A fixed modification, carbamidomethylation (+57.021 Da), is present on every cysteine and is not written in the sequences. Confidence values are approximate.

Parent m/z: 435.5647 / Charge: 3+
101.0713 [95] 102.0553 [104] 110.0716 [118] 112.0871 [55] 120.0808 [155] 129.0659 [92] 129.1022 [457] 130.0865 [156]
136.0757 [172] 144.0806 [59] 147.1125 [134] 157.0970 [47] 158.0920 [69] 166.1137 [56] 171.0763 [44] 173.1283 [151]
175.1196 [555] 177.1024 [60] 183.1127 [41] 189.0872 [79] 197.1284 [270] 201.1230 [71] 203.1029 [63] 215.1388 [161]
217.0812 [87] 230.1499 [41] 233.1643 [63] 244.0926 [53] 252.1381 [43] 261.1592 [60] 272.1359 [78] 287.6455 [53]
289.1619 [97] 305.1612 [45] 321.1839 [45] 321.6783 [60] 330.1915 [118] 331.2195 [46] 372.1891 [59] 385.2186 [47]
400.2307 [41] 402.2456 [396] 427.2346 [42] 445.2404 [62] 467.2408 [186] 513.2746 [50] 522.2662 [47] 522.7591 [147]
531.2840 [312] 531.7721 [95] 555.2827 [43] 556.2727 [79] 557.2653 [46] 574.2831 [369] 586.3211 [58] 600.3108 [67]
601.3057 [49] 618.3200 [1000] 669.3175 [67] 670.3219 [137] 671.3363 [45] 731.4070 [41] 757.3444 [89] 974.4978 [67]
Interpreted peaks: {"y(1)": 175.1196, "y(2)": 289.1619, "y(3)": 402.2456, "y(4)": 531.2840, "y(5)": 618.3200, "y(6)": 731.4070, "y(8)": 974.4978, "b(2)": 203.1029, "b(4)": 445.2404, "b(5)": 574.2831, "b(5)^2": 287.6455, "y(1)-17": 158.0920, "y(2)-17": 272.1359, "y(3)-17": 385.2186, "y(4)-18": 513.2746, "y(5)-18": 600.3108, "b(3)-18^2": 157.0970, "b(4)-18": 427.2346, "b(5)-18": 556.2727, "internal IS-28": 173.1283, "internal IS-18": 183.1127, "internal SE-28": 189.0872, "internal IS": 201.1230, "internal SE": 217.0812, "internal TK": 230.1499, "internal NE": 244.0926, "internal KNE": 372.1891, "Imm-E": 102.0553, "Imm-R-17": 112.0871}
Proposed sequence: TTKNEISELNR
Probability: 99%
Modified residues: none; Error: -0.7 ppm; Intensity explained: 54%; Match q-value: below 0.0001; Neutral mass: 1303.672 Da; Stretches of unproven order: none

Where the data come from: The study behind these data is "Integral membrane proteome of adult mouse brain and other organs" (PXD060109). The sample was sourced from Mus musculus. Conditions of this sample: genotype: wild type; material: bladder; extract: integral membrane fraction (carbonate-extracted); time: adult. Enzymatic digestion was performed using trypsin.